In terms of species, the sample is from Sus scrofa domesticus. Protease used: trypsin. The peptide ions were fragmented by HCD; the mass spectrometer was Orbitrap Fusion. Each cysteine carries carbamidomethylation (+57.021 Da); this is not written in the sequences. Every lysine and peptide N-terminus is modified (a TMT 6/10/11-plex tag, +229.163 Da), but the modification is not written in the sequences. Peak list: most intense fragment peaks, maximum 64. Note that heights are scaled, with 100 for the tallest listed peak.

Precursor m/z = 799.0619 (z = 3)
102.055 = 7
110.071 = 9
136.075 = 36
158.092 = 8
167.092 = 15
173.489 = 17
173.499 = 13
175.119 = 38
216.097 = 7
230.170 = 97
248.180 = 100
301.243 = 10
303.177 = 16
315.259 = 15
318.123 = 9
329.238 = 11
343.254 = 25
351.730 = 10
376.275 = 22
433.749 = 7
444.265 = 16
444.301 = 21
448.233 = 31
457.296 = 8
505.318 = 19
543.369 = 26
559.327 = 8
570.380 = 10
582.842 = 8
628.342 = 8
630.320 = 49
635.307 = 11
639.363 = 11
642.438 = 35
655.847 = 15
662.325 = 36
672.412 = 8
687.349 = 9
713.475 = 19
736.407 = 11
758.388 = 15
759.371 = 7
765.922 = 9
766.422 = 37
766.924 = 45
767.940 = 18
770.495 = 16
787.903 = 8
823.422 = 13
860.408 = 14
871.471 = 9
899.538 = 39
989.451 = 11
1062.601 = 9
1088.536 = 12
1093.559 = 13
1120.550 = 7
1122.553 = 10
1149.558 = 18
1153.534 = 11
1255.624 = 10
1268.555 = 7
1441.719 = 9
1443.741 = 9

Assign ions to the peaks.
102.06,immonium E
136.08,immonium Y
158.09,y(1)-NH3
175.12,y(1)
230.17,tag ion
303.18,y(2)
315.26,a(1)
343.25,b(1)
444.30,b(2)
543.37,b(3)
630.32,y(5)
642.44,b(4)
713.48,b(5)
770.50,b(6)
860.41,y(7)
899.54,b(7)
989.45,y(8)
1062.60,b(8)

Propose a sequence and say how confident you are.
* ITVVAGEYNTEETEPTEQR	99%

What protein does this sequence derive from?
Coagulation factor IX (F9, P16293), residues 231 to 249.

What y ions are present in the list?
y1, y2, y5, y7 and y8.

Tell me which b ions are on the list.
b1, b2, b3, b4, b5, b6, b7 and b8.